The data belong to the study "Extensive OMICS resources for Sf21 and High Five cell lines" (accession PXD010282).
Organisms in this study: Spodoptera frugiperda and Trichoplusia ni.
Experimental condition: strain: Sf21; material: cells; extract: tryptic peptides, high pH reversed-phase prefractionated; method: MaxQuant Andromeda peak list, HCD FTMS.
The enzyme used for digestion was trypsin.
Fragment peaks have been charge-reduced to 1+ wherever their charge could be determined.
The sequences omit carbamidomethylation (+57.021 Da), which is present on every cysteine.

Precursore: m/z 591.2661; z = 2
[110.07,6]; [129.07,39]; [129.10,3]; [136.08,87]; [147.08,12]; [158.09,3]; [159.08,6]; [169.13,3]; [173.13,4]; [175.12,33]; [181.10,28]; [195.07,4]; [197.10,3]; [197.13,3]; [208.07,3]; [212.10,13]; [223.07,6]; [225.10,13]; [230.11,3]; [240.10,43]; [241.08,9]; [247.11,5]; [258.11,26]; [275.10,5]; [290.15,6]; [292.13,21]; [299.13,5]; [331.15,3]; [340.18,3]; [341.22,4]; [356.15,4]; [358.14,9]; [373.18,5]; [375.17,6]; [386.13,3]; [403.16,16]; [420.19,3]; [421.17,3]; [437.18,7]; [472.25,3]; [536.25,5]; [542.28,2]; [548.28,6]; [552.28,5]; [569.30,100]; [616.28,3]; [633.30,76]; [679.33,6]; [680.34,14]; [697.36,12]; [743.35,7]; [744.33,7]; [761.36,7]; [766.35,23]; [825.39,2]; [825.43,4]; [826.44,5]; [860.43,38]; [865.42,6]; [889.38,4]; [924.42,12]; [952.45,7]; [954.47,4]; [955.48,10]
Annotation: y1 175.12; y2 290.15; y3 437.18; y4 536.25; y5 633.30; y6 761.36; y7 924.42; b2 258.11; b3 421.17; y1-NH3 158.09; y3-CH4SO 373.18; y4-CH4SO 472.25; y5-CH4SO 569.30; y5-NH3 616.28; y6-CH4SO 697.36; y6-H2O 743.35; y6-NH3 744.33; y7-CH4SO 860.43; b2-H2O 240.10; b2-NH3 241.08; b3-H2O 403.16; a2 230.11; int(PV-CO) 169.13; int(PV) 197.13; int(QY) 292.13; imm. Y 136.08
Match: EQYQPVM[+15.9949]DR 0.99
Modified residues: oxidation on M7
Formula: C49H76N14O18S
Error: -0.5 ppm
Explained intensity: 65%
Bond coverage: 7 of 8
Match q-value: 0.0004
Observed mass: 1180.518 Da
Order not fixed by the main ion series: E1-Q2